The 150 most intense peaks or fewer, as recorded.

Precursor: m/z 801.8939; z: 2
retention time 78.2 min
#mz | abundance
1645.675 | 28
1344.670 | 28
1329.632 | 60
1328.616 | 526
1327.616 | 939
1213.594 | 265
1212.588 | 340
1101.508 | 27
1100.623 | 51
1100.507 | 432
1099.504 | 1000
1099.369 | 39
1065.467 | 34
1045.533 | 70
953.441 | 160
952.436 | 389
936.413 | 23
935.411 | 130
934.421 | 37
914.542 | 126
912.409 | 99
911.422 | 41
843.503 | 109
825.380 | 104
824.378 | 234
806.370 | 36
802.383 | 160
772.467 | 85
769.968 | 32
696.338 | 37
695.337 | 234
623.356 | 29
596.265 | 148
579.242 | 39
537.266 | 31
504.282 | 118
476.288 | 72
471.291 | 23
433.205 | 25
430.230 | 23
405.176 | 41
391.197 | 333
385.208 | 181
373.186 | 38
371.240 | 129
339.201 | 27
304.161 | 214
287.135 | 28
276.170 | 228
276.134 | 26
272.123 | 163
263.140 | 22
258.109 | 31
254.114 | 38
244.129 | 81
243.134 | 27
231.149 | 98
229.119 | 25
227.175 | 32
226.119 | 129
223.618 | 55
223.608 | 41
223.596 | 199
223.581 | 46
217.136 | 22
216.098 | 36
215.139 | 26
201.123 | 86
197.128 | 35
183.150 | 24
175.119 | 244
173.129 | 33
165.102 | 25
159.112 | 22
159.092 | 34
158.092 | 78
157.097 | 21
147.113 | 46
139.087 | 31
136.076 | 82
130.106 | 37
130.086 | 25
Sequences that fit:
1. FKDIFQEVYEER (0.99)
Modified residues: none; Formula: C74H107N17O23; Calculated mass: 1601.7726 Da; Precursor mass error: +0.4 ppm; Cleavages seen: 10 of 11; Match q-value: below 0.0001; Observed mass: 1601.773 Da
Fragment assignments: y8 1099.50 | y10 1327.62 | y10 iso1 1328.62 | y8 iso1 1100.51 | y7 952.44 | y9 1212.59 | b3 391.20 | y9 iso1 1213.59 | y1 175.12 | y6 824.38 | y5 695.34 | b2 276.17 | y2 304.16 | y7 iso1 953.44 | y4 596.27 | y7-NH3 935.41 | b4 504.28 | y6 iso1 825.38 | int DI-CO 201.12 | immonium Y 136.08 | int KD 244.13 | y1-NH3 158.09 | a4 476.29 | int FQE 405.18 | y4-NH3 579.24 | b3-H2O 373.19 | y7-H2O 934.42 | y5 iso1 696.34 | y6-H2O 806.37 | int QE 258.11 | y2-NH3 287.14 | y8 iso2 1101.51 | int FQ 276.13 | int DI 229.12 | y3 433.21 | y7-NH3 iso1 936.41 | int VY 263.14
Probable second peptide in the scan: SSEEAWAAGGSGILLR (2+, m/z 802.41): y8 772.47 | y9 843.50 | y10 914.54 | y11 1100.62

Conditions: The analysed material came from Cajanus cajan. Recorded for this sample: material: leaf. Proteins were digested with trypsin. Instrument of acquisition: Q Exactive HF.